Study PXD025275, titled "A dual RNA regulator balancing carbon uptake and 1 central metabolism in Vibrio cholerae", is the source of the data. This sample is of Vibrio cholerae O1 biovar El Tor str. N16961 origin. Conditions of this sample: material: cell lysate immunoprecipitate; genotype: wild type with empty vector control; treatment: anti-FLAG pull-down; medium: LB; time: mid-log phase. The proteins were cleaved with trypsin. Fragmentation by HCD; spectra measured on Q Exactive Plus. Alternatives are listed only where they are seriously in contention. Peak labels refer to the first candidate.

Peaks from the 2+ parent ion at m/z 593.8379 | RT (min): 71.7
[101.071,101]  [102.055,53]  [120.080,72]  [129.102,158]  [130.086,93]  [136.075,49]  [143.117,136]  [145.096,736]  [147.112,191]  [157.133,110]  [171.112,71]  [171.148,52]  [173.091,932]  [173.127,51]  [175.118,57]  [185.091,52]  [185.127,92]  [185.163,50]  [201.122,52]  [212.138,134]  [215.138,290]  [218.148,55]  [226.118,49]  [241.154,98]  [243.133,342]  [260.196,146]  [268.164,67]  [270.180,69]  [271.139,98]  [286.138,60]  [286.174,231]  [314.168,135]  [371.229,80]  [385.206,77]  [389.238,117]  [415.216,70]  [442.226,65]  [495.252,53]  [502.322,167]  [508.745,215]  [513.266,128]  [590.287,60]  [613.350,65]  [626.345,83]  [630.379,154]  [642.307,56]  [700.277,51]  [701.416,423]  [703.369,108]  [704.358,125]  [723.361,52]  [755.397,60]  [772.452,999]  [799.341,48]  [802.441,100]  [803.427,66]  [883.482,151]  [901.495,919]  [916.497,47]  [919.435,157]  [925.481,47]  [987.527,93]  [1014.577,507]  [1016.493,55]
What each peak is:
- Q immonium, 101.071
- E immonium, 102.055
- y1-H2O+, 129.102
- y1-NH3+, 130.086
- a2+, 145.096
- y1+, 147.112
- internal AL-CO, 157.133
- b2+, 173.091
- internal AL, 185.127
- internal LE-CO, 215.138
- internal LE, 243.133
- y2+, 260.196
- b3-H2O+, 268.164
- internal AAQ, 271.139
- b3+, 286.174
- internal ALE, 314.168
- y3-H2O+, 371.229
- internal ALEA, 385.206
- y3+, 389.238
- b4+, 415.216
- internal AQLE, 442.226
- y4+, 502.322
- y5-NH3+, 613.350
- y5+, 630.379
- y6+, 701.416
- y7+, 772.452
- y8-H2O+, 883.482
- y8+, 901.495
- y9+, 1014.577
Call: TALEAAQLELK - very strong
Precursor mass error: +0.6 ppm | Taxon: Vibrio cholerae | Precursor neutral mass: 1185.661 Da